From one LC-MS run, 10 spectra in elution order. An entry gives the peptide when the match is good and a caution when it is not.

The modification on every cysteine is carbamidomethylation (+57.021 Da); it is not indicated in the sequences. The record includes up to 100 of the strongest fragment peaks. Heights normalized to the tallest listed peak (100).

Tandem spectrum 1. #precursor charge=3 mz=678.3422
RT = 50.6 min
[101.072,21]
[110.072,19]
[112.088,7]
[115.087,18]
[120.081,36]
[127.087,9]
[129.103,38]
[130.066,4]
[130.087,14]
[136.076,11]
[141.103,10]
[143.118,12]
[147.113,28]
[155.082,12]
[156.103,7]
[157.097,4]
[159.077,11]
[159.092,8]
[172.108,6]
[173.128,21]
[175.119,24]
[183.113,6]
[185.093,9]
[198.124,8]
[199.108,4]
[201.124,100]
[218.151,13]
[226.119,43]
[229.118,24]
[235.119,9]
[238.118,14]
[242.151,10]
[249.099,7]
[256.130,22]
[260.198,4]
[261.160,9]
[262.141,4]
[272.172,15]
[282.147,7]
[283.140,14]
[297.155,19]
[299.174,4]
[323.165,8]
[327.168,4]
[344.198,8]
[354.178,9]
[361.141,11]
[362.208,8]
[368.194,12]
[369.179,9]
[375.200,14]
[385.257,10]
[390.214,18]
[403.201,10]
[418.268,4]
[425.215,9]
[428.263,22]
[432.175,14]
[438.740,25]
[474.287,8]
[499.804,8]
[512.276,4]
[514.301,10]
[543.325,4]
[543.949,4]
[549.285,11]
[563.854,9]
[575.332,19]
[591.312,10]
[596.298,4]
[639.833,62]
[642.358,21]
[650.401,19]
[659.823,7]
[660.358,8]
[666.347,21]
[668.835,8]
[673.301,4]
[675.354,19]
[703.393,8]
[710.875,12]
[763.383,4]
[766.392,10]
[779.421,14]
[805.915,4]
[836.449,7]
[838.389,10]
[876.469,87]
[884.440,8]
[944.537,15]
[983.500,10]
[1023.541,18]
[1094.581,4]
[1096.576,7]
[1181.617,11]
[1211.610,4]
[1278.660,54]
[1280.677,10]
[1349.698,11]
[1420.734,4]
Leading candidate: DITGPQ[+0.9840]AAPSAFPHQELPR
Chance of being right: 0.90
Alternative assignments: DITGPQAAPSAFPHQELPR with an M+1 precursor (prob. 0.10)
A deamidated peptide is hard to tell from a heavier isotope of the unmodified one.
Modifications: deamidation on Q6 | Calculated monoisotopic mass: 2032.0014 Da | Species: Homo sapiens
Fragment assignments, taking the likeliest candidate: 201.12 a2, 876.47 y7, 639.83 y11^2, 1278.66 y11, 120.08 F immonium, 438.74 y7^2, 175.12 y1, 229.12 b2, 256.13 int. TGP, 666.35 y12-18^2, 101.07 Q immonium, 642.36 y5, 675.35 y12^2, 110.07 H immonium, 390.21 y6^2, 1023.54 y8, 272.17 y2, 779.42 y6, 238.12 int. TGP-18, 155.08 int. GP, 710.88 y13^2, 1181.62 y10, 159.08 int. TG, 1349.70 y12, 385.26 y3, 514.30 y4, 766.39 y14-18^2, 403.20 int. PSAF, 591.31 y10^2, 127.09 int. GP-28, 185.09 int. PS, 369.18 b4-18, 235.12 int. PH, 112.09 R-17 immonium, 1094.58 y9, 1420.73 y13, 512.28 y8^2, 157.10 int. PS-28, 327.17 int. AAPS

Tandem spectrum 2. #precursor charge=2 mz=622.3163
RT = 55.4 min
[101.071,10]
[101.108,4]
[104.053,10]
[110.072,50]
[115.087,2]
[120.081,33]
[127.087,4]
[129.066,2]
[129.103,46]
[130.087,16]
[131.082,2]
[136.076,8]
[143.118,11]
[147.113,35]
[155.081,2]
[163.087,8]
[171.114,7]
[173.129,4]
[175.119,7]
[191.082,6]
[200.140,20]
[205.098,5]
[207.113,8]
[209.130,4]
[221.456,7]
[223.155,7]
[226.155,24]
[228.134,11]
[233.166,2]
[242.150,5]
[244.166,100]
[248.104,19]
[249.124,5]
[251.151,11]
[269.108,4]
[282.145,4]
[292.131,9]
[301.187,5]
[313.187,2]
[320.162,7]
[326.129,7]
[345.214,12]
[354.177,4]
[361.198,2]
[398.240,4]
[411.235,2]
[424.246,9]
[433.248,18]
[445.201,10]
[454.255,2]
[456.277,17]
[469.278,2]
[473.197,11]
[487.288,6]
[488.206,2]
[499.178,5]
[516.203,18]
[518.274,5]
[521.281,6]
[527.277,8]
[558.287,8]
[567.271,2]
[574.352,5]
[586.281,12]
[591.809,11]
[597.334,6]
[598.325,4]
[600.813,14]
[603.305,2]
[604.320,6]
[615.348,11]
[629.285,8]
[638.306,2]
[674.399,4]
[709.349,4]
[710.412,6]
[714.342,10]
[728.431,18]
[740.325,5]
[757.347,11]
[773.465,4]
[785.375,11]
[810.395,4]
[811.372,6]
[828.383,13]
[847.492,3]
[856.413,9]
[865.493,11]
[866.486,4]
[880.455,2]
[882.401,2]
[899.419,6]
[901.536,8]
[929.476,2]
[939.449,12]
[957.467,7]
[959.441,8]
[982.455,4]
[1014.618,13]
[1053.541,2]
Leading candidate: [+43.0058]-FGMHLQAATPK
Chance of being right: 0.99
Modifications: carbamylation on the N-terminus | Calculated monoisotopic mass: 1242.6179 Da | Species: Homo sapiens
Fragment assignments: 244.17 y2, 110.07 H immonium, 129.10 y1-18, 147.11 y1, 120.08 F immonium, 226.16 y2-18, 248.10 b2, 728.43 y7, 433.25 y8^2, 516.20 b4, 130.09 y1-17, 828.38 b7, 345.21 y3, 251.15 int. HL, 757.35 b6, 865.49 y8, 615.35 y6, 104.05 M immonium, 101.07 Q immonium, 424.25 y8-18^2, 163.09 a1, 527.28 y10^2, 629.29 b5, 223.16 int. HL-28, 326.13 int. GMH, 487.29 y5, 899.42 b8, 191.08 b1, 597.33 y6-18, 740.33 b6-17, 242.15 int. LQ, 518.27 y10-18^2, 101.11 K immonium, 398.24 y4-18, 982.46 b9-18, 269.11 int. MH, 598.33 y6-17, 313.19 int. LQA, 469.28 y5-18, 488.21 a4, 882.40 b8-17

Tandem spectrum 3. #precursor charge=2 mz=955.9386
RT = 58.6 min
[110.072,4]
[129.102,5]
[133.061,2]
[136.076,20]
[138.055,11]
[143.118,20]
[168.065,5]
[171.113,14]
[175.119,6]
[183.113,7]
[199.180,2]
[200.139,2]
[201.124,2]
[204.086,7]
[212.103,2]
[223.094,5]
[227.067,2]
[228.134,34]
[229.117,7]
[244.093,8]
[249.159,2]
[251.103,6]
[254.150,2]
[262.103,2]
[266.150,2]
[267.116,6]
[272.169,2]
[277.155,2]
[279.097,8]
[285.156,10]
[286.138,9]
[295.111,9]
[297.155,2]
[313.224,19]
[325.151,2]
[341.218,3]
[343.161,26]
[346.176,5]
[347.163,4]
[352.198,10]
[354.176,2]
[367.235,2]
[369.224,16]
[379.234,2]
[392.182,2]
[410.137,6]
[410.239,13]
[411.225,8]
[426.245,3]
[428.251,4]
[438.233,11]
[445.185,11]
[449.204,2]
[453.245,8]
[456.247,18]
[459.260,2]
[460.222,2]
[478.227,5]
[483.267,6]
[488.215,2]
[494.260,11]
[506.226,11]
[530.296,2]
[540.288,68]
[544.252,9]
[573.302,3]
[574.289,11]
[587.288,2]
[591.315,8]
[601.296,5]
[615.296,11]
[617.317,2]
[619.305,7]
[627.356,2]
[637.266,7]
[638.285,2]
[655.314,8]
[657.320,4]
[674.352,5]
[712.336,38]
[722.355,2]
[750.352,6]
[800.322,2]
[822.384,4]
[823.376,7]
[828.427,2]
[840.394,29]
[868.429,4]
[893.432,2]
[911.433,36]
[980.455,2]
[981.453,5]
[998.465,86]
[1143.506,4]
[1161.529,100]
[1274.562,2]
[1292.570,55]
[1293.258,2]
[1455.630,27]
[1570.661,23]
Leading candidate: LGGLDYMYSAQGN[+0.9840]GGGPPR
Chance of being right: 0.99
Modifications: deamidation on N13 | Calculated monoisotopic mass: 1909.8629 Da | Species: Homo sapiens
Fragment assignments: 1161.53 y12, 998.47 y11, 540.29 y6, 1292.57 y13, 712.34 y8, 911.43 y10, 228.13 b3, 840.39 y9, 1455.63 y14, 343.16 int. GGLD, 1570.66 y15, 136.08 Y immonium, 143.12 a2, 313.22 a4, 456.25 b5, 369.22 y3, 171.11 b2, 438.23 b5-18, 352.20 y3-17, 286.14 int. GLD, 295.11 int. YM, 279.10 int. DY, 591.32 a6, 655.31 y7, 619.31 b6, 229.12 int. LD, 823.38 y9-17, 267.12 int. YM-28, 410.14 int. DYM, 483.27 y5, 175.12 y1, 251.10 int. YS, 750.35 b7, 601.30 b6-18, 428.25 a5, 426.25 y4, 341.22 b4, 722.36 a7, 392.18 int. LDY, 1274.56 y13-18, 638.29 y7-17, 272.17 y2, 212.10 int. GGP, 201.12 int. LD-28, 980.46 y11-18, 449.20 int. GLDY, 200.14 a3

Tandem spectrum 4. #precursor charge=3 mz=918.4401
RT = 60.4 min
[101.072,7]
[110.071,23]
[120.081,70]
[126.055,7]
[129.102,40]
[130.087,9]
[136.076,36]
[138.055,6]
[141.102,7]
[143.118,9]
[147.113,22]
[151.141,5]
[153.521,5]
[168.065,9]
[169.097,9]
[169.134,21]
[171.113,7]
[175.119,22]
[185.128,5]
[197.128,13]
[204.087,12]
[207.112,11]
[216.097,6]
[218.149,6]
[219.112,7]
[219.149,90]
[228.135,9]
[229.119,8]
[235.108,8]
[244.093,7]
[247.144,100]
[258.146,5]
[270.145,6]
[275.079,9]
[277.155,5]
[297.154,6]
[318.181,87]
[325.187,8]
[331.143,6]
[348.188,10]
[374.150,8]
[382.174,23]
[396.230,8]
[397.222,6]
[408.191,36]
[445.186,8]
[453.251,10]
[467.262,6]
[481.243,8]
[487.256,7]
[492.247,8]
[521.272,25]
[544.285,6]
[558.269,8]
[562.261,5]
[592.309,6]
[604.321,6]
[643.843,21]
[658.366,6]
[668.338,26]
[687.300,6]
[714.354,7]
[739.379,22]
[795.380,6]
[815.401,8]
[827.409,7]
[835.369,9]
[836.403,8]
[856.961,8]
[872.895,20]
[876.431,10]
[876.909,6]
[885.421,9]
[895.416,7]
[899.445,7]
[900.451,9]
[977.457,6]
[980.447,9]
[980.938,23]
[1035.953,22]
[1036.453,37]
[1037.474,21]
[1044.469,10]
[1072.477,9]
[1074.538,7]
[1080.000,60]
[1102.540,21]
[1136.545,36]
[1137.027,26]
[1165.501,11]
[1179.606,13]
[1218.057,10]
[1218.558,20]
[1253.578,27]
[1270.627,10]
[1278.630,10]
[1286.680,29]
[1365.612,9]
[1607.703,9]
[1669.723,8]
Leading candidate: VFAYIAQSQHNQSLECHAFLCTK with an M+1 precursor
Chance of being right: 0.90
Modifications: only the fixed ones | Calculated monoisotopic mass: 2751.2897 Da | Species: Homo sapiens
Fragment assignments: 247.14 b2, 219.15 a2, 318.18 b3, 120.08 F immonium, 1080.00 y18^2, 129.10 y1-18, 1036.45 y8, 1136.55 y19^2, 408.19 y3, 136.08 Y immonium, 1253.58 y21^2, 668.34 y5, 521.27 y4, 110.07 H immonium, 382.17 int. FAY, 1035.95 y17-17^2, 147.11 y1, 739.38 y6, 872.90 y14^2, 1218.56 y20^2 isotope, 1165.50 y9, 207.11 int. AY-28, 876.43 y7, 1218.06 y20^2, 348.19 int. AYI, 453.25 a4, 1044.47 y17^2, 1607.70 y13, 130.09 y1-17, 1365.61 y11, 980.45 y16^2, 235.11 int. AY, 481.24 b4, 101.07 Q immonium, 219.11 int. FA, 216.10 int. QS, 185.13 int. IA, 277.16 int. YI

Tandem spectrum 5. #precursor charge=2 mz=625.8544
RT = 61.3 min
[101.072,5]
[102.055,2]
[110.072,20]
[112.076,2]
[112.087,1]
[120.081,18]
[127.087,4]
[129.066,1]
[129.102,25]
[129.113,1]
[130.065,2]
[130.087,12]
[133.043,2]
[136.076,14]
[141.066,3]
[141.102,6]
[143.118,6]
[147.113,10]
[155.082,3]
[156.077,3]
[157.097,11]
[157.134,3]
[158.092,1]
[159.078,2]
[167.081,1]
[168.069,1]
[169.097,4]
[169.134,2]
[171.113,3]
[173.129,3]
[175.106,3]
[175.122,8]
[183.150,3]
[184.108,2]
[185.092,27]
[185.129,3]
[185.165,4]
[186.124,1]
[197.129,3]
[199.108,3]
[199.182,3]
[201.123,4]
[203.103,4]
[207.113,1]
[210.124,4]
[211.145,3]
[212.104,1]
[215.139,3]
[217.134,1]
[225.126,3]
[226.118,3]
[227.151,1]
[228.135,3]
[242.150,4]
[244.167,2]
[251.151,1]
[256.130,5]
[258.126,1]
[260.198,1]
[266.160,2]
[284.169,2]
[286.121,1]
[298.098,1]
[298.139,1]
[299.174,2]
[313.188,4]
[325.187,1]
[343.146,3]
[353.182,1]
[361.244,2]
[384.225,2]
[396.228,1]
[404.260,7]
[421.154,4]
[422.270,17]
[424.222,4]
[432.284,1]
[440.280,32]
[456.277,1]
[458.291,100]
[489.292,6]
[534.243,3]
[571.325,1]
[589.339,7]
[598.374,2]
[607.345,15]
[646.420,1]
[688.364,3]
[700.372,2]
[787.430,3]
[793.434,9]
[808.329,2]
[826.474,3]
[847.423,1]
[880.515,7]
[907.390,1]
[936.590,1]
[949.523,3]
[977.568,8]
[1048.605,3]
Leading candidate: TTAPSFTLATIK
Chance of being right: 0.99
Modifications: none | Calculated monoisotopic mass: 1249.6918 Da | Species: Homo sapiens
Fragment assignments: 185.09 b2-18, 129.10 y1-18, 120.08 F immonium, 130.09 y1-17, 147.11 y1, 977.57 y9, 880.52 y8, 489.29 y9^2, 256.13 b3-18, 203.10 b2, 175.11 a2, 1048.61 y10, 361.24 y3, 260.20 y2, 353.18 b4-18, 432.28 y4, 646.42 y6

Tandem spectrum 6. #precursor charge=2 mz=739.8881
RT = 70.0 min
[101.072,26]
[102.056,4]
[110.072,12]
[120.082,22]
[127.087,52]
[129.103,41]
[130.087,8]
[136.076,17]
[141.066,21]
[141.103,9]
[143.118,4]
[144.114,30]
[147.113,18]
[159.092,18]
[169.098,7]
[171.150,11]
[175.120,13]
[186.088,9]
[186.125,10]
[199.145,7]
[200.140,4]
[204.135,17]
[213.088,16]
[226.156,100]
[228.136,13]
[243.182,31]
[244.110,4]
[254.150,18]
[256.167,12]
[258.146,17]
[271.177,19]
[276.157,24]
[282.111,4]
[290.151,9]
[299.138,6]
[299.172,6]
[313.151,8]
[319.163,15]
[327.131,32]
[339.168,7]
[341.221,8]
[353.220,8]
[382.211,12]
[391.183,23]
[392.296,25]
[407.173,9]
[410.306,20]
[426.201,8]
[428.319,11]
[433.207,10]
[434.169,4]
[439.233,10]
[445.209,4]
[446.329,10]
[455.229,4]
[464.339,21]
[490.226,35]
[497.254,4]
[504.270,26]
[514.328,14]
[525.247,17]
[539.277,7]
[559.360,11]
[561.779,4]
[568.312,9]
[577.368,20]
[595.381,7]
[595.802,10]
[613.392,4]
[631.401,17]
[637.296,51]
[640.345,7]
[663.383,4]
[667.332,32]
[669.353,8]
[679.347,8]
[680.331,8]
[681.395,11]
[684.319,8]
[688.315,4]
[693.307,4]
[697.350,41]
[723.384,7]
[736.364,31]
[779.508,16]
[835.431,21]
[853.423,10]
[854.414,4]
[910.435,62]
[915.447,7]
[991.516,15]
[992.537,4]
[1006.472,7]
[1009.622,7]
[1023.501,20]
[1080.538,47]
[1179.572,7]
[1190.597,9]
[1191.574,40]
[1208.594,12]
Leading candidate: K[+43.0058]VQGIGWYLDEK
Chance of being right: 0.55
Alternative assignments: [+43.0058]-KVQGIGWYLDEK (prob. 0.45)
Too few site-determining ions to place the modification firmly.
Species: Homo sapiens
Fragment assignments, taking the likeliest candidate: 910.44 y7, 1080.54 y9, 129.10 y1-18, 1191.57 y10-17, 667.33 y5, 243.18 a2, 144.11 a1, 504.27 y4, 101.07 Q immonium, 276.16 y2, 391.18 y3, 271.18 b2, 254.15 b2-17, 159.09 W immonium, 147.11 y1, 258.15 y2-18, 136.08 Y immonium, 228.14 int. GIG, 1208.59 y10, 382.21 b3-17, 853.42 y6, 595.80 y10-18^2, 439.23 b4-17, 407.17 int. GWY, 1190.60 y10-18, 130.09 y1-17, 299.17 int. QGI, 102.06 E immonium

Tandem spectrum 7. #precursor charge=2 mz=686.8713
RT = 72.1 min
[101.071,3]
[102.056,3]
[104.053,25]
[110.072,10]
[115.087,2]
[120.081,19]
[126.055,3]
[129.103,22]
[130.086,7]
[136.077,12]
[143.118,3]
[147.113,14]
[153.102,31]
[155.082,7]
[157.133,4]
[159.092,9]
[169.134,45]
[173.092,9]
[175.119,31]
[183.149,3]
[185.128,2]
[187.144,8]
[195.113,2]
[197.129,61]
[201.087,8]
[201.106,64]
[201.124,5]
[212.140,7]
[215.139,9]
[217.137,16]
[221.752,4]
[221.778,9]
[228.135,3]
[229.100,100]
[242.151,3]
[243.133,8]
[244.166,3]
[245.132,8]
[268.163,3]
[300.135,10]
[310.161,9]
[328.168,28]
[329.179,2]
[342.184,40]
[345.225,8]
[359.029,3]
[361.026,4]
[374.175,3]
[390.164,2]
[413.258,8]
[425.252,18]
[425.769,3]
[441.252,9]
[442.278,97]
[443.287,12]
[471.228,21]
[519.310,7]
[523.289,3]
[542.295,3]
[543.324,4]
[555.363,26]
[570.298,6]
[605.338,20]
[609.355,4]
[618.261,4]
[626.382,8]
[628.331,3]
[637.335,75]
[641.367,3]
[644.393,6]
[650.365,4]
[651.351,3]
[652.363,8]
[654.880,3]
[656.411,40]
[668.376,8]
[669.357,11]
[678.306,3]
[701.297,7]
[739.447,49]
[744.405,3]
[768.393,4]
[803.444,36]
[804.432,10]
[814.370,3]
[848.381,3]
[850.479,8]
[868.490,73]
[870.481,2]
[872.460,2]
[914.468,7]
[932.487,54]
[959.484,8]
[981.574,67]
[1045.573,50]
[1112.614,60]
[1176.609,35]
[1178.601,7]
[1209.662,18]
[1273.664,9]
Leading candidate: VPMLEM[+15.9949]TLPGLR
Chance of being right: 0.99
Modifications: oxidation on M6 | Calculated monoisotopic mass: 1371.7254 Da | Species: Homo sapiens
Fragment assignments: 229.10 int. PM, 442.28 y4, 637.34 y11^2, 868.49 y8-64, 981.57 y9-64, 201.11 int. PM-28, 197.13 b2, 1112.61 y10-64, 932.49 y8, 1045.57 y9, 739.45 y7-64, 169.13 a2, 342.18 int. PML, 656.41 y6, 803.44 y7, 1176.61 y10, 175.12 y1, 328.17 b3, 555.36 y5, 104.05 M immonium, 471.23 int. PMLE, 605.34 y11-64^2, 1209.66 y11-64, 425.25 y4-17, 217.14 int. ML-28, 441.25 b4, 215.14 int. TL, 310.16 b3-18, 1273.66 y11, 243.13 int. LE, 245.13 int. ML, 345.23 y3, 413.26 a4, 187.14 int. TL-28, 914.47 y8-18, 155.08 int. PG, 570.30 b5, 618.26 int. PMLEM[+15.9949], 628.33 y11-18^2, 102.06 E immonium, 268.16 int. LPG, 523.29 y9^2, 374.18 int. MLE

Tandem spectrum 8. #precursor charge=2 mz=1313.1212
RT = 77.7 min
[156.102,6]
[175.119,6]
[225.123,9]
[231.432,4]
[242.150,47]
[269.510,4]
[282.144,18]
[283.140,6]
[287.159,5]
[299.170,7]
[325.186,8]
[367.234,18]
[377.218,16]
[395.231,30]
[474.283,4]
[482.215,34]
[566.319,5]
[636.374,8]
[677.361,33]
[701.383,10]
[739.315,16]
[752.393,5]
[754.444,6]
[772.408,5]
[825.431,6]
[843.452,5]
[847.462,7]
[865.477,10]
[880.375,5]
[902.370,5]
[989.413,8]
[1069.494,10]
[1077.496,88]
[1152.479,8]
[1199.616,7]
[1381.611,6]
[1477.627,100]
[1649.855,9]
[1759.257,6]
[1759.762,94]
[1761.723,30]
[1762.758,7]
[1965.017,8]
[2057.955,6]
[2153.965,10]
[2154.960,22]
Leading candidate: LQTQPPSLPGQPPMYSGTFDCFR with an M+1 precursor
Chance of being right: 0.90
Modifications: only the fixed ones | Calculated monoisotopic mass: 2623.2199 Da | Species: Homo sapiens
Fragment assignments: 1477.63 y12, 1759.76 y15, 1077.50 y19^2, 242.15 b2, 482.22 y3, 395.23 int. PPSL, 2154.96 y19 isotope, 282.14 int. PPS, 739.32 y12^2, 865.48 b8, 2153.97 y19, 225.12 b2-17, 1152.48 y9, 325.19 b3-18, 989.41 y8, 847.46 b8-18, 175.12 y1, 283.14 int. PGQ, 880.38 y15^2, 752.39 b7, 902.37 y7

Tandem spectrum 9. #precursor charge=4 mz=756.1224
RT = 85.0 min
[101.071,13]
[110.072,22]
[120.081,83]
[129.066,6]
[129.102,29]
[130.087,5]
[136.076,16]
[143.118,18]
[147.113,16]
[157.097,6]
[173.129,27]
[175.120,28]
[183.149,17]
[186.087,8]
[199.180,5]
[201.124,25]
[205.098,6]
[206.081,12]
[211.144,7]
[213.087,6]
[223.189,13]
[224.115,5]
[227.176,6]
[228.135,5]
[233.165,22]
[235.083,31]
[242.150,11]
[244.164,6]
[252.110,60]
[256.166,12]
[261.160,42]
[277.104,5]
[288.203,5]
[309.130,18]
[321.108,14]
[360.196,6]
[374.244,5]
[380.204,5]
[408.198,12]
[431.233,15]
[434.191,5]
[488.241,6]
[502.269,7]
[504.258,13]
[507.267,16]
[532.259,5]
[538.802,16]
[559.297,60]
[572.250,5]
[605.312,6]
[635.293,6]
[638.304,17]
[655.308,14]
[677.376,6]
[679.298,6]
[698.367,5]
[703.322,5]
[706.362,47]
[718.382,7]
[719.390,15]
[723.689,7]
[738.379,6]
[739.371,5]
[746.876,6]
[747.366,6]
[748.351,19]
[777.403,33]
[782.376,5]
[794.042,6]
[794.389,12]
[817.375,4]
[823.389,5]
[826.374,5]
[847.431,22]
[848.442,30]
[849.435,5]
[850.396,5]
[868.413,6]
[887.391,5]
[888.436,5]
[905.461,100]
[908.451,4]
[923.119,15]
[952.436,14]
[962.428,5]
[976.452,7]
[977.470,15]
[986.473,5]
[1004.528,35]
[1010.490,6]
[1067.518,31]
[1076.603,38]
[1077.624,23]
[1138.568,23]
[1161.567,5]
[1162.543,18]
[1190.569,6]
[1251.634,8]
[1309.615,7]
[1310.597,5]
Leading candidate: NHGVVMPDANK[+42.0106]ENTLNQLVGAAFGAAGQR
Chance of being right: 0.90
Modifications: acetylation on K11 | Calculated monoisotopic mass: 3020.4887 Da | Species: Homo sapiens
Fragment assignments: 905.46 y10, 120.08 F immonium, 559.30 y6, 252.11 b2, 706.36 y7, 1004.53 y11, 777.40 y8, 235.08 b2-17, 848.44 y9, 129.10 int. GV-28, 175.12 y1, 110.07 H immonium, 309.13 b3, 143.12 K(ac) immonium, 638.30 b6, 507.27 b5, 431.23 y4, 101.07 Q immonium, 408.20 b4, 256.17 int. GVV, 242.15 int. QL, 186.09 int. AN, 1251.63 b24-18^2, 502.27 y5, 129.07 int. GA, 157.10 int. GV, 213.09 int. PD, 360.20 y3, 205.10 int. FG, 380.20 a4, 228.14 int. LN, 224.12 a2, 850.40 b8, 888.44 y10-17, 823.39 b15-17^2

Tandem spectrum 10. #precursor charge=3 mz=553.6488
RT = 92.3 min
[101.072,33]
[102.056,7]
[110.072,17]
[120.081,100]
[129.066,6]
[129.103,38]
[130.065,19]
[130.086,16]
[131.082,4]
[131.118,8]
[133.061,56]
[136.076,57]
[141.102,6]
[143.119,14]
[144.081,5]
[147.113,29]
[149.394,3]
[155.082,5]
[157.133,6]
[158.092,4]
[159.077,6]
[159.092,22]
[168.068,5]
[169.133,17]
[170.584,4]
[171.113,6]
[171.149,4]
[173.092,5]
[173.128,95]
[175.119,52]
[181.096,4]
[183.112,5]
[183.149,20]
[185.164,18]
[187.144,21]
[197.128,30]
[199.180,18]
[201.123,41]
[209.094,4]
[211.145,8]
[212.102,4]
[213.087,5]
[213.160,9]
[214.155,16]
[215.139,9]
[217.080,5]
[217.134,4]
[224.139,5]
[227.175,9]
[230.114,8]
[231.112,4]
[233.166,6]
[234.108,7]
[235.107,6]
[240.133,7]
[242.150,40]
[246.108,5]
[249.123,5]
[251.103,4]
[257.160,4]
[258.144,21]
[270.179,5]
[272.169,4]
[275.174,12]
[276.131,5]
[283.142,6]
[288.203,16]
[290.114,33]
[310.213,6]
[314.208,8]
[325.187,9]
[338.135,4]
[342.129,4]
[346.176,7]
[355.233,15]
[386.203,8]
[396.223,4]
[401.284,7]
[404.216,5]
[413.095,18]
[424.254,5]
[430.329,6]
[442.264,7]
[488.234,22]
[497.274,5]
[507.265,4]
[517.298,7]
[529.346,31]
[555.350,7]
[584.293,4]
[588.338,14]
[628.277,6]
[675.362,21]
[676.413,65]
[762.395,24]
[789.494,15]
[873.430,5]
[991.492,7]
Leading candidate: SLLQLITQSSALEQK
Chance of being right: 0.99
Modifications: none | Calculated monoisotopic mass: 1657.9251 Da | Species: Homo sapiens
Fragment assignments: 173.13 a2, 201.12 b2, 129.10 y1-18, 101.07 Q immonium, 147.11 y1, 762.40 y7, 258.14 y2-17, 675.36 y6, 130.09 y1-17, 355.23 int. LLQ, 588.34 y5, 275.17 y2, 386.20 y3-18, 314.21 b3, 991.49 y9, 517.30 y4, 555.35 b5, 442.26 b4, 102.06 E immonium, 873.43 y8-17, 404.22 y3, 183.11 b2-18, 246.11 int. SSA, 424.25 b4-18, 257.16 y2-18

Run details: Taxonomy: Homo sapiens. Protein digestion was performed with trypsin. Ion dissociation was performed by HCD.